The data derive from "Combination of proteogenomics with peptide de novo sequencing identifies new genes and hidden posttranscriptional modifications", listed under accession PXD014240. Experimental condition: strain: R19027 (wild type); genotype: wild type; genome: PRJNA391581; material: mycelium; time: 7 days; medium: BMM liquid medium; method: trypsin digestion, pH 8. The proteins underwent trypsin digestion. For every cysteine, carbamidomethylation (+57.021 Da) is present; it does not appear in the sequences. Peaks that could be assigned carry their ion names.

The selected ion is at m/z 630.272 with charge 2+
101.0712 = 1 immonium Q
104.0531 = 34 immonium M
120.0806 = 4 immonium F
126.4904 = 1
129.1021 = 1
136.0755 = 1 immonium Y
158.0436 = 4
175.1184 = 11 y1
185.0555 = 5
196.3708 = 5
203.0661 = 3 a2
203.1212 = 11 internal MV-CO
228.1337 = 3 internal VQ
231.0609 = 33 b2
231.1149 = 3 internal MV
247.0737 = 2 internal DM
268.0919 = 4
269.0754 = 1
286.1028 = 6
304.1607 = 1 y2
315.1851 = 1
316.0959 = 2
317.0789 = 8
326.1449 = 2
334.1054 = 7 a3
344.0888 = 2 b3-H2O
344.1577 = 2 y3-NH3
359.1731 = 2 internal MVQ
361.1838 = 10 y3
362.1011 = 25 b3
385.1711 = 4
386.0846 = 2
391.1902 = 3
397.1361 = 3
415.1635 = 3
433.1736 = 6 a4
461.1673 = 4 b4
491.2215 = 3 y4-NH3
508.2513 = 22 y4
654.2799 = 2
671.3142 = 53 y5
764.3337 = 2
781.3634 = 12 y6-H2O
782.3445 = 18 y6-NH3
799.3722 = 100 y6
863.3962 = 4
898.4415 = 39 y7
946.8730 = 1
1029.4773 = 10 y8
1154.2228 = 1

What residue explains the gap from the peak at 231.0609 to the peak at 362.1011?
The step is 131.0402; methionine (M) has residue mass 131.0405 and matches it.

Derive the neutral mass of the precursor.
A neutral mass of 1258.529 Da follows from (m/z − 1.00728) × 2.

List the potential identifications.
{"N[+0.9840]DMVQYFGER": "confident"}

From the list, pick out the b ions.
b2, b3 and b4.